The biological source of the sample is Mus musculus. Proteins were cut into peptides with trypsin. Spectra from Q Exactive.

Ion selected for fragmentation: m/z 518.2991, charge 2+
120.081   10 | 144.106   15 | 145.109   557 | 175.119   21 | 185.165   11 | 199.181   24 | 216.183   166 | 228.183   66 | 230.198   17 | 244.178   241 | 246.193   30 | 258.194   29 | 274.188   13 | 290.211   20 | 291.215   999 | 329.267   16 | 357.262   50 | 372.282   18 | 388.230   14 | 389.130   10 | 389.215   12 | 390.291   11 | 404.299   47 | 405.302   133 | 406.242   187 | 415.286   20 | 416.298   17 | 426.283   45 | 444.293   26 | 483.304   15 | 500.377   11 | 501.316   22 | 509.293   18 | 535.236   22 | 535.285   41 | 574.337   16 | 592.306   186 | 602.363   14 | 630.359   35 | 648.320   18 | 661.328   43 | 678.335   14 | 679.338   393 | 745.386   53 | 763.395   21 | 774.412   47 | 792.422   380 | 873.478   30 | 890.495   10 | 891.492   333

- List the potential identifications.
  (itraq4)-VLSGEDK(itraq4)
Est. probability: 99%

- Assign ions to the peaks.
  291.215: y1 | 406.242: y2 | 535.285: y3 | 592.306: y4 | 679.338: y5 | 792.422: y6 | 244.178: b1 | 357.262: b2 | 444.293: b3 | 501.316: b4 | 630.359: b5 | 745.386: b6 | 274.188: y1-NH3 | 388.230: y2-H2O | 389.215: y2-NH3 | 661.328: y5-H2O | 774.412: y6-H2O | 426.283: b3-H2O | 483.304: b4-H2O | 216.183: a1 | 329.267: a2 | 416.298: a3 | 602.363: a5 | 509.293: prec-H2O 2+ | 389.130: internal-SGED | 145.109: cleaved tag

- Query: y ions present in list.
  y1, y2, y3, y4, y5 and y6.